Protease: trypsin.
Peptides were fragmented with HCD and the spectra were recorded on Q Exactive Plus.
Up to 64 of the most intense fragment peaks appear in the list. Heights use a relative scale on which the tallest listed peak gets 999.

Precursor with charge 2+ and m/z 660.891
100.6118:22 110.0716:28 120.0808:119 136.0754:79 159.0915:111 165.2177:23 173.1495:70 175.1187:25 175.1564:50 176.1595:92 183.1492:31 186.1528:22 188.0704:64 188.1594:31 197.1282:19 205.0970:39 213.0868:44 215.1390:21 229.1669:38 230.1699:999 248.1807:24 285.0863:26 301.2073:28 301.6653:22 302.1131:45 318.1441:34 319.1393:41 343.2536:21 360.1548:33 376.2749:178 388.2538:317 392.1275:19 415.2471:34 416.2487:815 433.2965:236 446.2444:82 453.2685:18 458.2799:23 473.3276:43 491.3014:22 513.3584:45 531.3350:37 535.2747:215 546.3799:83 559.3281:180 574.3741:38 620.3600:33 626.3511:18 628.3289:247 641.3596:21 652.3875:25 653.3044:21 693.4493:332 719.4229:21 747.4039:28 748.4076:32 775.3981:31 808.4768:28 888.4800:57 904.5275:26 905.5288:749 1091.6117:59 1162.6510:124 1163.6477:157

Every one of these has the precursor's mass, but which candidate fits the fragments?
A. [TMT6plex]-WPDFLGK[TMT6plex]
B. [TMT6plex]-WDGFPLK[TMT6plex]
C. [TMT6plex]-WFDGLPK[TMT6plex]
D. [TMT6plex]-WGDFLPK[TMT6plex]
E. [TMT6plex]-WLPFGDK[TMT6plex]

Result: A, [TMT6plex]-WPDFLGK[TMT6plex]. Ion matches (b and y): 11 for A, 4 for B, 5 for C, 5 for D and 5 for E.

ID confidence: 0.99
Annotated peaks: 230.1699: intact tag; 416.2487: b1; 905.5288: y6; 693.4493: y4; 388.2538: a1; 628.3289: b3; 433.2965: y2; 376.2749: y1; 120.0808: immonium F; 159.0915: immonium W; 546.3799: y3; 888.4800: b5; 213.0868: int. PD; 360.1548: int. PDF; 775.3981: b4; 808.4768: y5; 747.4039: a4; 453.2685: y6^2